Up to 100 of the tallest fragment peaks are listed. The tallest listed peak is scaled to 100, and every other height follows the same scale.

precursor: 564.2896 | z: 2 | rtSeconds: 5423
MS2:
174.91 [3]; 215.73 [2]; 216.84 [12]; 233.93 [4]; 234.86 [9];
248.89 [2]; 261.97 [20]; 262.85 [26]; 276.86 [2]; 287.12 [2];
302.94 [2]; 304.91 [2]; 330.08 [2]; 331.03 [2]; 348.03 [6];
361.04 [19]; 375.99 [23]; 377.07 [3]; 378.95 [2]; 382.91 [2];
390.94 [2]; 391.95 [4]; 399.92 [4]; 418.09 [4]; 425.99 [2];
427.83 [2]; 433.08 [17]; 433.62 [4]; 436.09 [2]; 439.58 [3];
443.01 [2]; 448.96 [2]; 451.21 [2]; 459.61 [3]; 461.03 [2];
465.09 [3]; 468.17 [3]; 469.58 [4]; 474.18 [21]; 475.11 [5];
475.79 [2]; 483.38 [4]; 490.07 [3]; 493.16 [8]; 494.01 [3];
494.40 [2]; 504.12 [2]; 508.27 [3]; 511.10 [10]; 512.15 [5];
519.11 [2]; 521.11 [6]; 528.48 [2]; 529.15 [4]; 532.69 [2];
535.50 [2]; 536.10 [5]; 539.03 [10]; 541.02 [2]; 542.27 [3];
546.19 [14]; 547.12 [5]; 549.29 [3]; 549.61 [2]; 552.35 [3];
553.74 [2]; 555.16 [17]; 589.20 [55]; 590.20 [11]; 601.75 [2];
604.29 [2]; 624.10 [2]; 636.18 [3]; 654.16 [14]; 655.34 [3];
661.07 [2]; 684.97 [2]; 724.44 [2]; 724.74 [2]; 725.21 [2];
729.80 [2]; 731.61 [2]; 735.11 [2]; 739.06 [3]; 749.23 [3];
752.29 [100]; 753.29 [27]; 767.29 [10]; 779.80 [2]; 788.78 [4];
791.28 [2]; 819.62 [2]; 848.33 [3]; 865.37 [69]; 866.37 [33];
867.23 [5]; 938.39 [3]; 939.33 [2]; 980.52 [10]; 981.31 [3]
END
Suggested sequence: FDIYDLVSR, probability 99%
Modifications: none
Formula: C52H78N12O16
Calculated monoisotopic mass: 1126.5659 Da
Precursor error: -1.1 ppm
Bond coverage: 8 of 8
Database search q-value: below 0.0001
Precursor neutral mass: 1126.565 Da
Stretches of unproven order: none
Annotated peaks:
* 174.91 = y1
* 261.97 = y2
* 361.04 = y3
* 474.18 = y4
* 589.20 = y5
* 752.29 = y6
* 865.37 = y7
* 433.08 = y7^2
* 980.52 = y8
* 262.85 = b2
* 375.99 = b3
* 539.03 = b4
* 654.16 = b5
* 767.29 = b6
* 521.11 = b4-H2O
* 636.18 = b5-H2O
* 749.23 = b6-H2O
* 234.86 = a2
* 348.03 = a3
* 511.10 = a4
* 555.16 = prec-H2O^2
* 377.07 = b3 isotope
* 475.11 = y4 isotope
* 590.20 = y5 isotope
* 655.34 = b5 isotope
* 753.29 = y6 isotope

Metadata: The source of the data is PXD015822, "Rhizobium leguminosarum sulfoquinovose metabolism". Species: Rhizobium cf. leguminosarum. Whole-cell lysates in SDS buffer, acetone precipitation, urea/thiourea resuspension, TCEP reduction, chloroacetamide alkylation, overnight trypsin digestion, C18 StageTip cleanup; label-free DDA on LTQ Orbitrap Elite. Sample conditions: material: whole cell lysate; treatment: sulfoquinovose. The digesting enzyme was trypsin. The peptide ions were fragmented by CID; the mass spectrometer was LTQ Orbitrap Elite. Low-resolution MS/MS; allow 0.5 m/z on fragment masses.